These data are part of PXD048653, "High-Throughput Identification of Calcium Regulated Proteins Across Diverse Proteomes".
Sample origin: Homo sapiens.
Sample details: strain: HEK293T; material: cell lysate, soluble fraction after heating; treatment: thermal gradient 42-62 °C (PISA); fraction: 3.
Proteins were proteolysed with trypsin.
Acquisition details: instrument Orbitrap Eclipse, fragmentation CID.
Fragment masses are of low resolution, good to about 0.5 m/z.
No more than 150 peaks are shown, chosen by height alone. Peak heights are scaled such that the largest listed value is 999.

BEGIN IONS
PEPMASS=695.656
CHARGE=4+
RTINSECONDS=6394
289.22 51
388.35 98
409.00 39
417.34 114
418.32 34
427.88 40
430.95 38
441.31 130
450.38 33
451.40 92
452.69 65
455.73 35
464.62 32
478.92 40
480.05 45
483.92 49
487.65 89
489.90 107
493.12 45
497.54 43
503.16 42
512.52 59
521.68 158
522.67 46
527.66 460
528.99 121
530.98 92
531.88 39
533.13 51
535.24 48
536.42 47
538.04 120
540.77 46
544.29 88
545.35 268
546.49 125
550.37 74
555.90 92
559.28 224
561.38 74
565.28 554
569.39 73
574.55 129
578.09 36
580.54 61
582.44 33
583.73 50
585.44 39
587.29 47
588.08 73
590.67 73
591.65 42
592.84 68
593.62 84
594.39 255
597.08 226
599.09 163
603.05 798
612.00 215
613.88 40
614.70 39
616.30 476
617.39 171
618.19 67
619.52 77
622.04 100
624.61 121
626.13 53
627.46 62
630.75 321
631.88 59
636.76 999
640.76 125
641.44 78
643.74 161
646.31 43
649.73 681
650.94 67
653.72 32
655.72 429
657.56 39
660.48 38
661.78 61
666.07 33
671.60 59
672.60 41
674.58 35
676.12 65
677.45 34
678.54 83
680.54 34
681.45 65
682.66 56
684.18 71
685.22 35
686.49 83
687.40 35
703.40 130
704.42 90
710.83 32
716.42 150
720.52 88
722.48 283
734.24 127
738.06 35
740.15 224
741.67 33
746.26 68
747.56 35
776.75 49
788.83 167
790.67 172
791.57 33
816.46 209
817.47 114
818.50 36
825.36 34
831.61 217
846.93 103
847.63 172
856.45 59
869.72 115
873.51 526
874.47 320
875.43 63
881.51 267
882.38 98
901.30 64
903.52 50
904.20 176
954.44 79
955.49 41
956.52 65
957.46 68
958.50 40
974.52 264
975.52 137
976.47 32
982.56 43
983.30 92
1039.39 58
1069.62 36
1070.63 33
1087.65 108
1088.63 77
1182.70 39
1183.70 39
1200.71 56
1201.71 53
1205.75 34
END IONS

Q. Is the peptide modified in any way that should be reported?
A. Yes. Modification entry: a TMTpro tag on K4 and a TMTpro tag on K6.

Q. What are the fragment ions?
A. y2 = 289.22; y3 = 417.34; y3 M+1 = 418.32; y10^2 = 544.29; y4 = 545.35; y4 M+1 = 546.49; b9^3 = 565.28; b10^3 = 603.05; y5 = 616.30; y5 M+1 = 617.39; b11^3 = 636.76; b12^3 = 655.72; y6 = 703.40; b4 = 720.52; b7^2 = 734.24; b8^2 = 790.67; y7 = 816.46; y7 M+1 = 817.47; y8 = 873.51; y8 M+1 = 874.47; y9 = 974.52; y9 M+1 = 975.52; y10 = 1087.65; y10 M+1 = 1088.63; y11 = 1200.71; y11 M+1 = 1201.71

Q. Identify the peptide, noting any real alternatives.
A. TDAK(tmtpro)QK(tmtpro)WLLLTGISAQQNR (confidence 99%)